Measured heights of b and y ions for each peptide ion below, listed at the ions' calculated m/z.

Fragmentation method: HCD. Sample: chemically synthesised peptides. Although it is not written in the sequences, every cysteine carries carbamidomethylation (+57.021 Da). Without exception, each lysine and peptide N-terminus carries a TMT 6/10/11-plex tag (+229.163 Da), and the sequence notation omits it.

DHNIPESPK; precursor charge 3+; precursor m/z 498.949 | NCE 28
237.168 / 9.0 y2(2+)
241.632 / 3.0 b2(2+)
280.684 / 5.0 y3(2+)
298.653 / 89.0 b3(2+)
345.197 / 3.0 b1
355.195 / 40.0 b4(2+)
376.276 / 8.0 y1
393.732 / 100.0 y5(2+)
403.722 / 2.0 b5(2+)
450.274 / 2.0 y6(2+)
468.243 / 5.0 b6(2+)
473.328 / 38.0 y2
482.256 / 11.0 b2
511.759 / 2.0 b7(2+)
560.361 / 30.0 y3
596.299 / 26.0 b3
689.403 / 10.0 y4
709.383 / 50.0 b4
786.456 / 39.0 y5

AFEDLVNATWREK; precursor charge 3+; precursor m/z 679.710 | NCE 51
301.207 / 33.0 b1
376.276 / 19.0 y1
448.276 / 17.0 b2
505.318 / 15.0 y2
577.318 / 16.0 b3
661.419 / 1.0 y3
692.345 / 100.0 b4
805.429 / 20.0 b5
847.499 / 1.0 y4
904.498 / 5.0 b6
1018.541 / 2.0 b7
1133.626 / 2.0 y7
1232.695 / 1.0 y8

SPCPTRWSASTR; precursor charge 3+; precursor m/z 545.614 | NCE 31
175.119 / 97.0 y1
276.167 / 8.0 y2
317.202 / 46.0 b1
363.199 / 10.0 y3
434.236 / 14.0 y4
464.747 / 61.0 b6(2+)
521.268 / 48.0 y5
531.278 / 98.0 y9(2+)
574.286 / 79.0 b3
601.303 / 19.0 b8(2+)
636.821 / 49.0 b9(2+)
659.820 / 100.0 y11(2+)
671.338 / 16.0 b4
680.337 / 66.0 b10(2+)
707.347 / 87.0 y6
730.861 / 80.0 b11(2+)
772.386 / 11.0 b5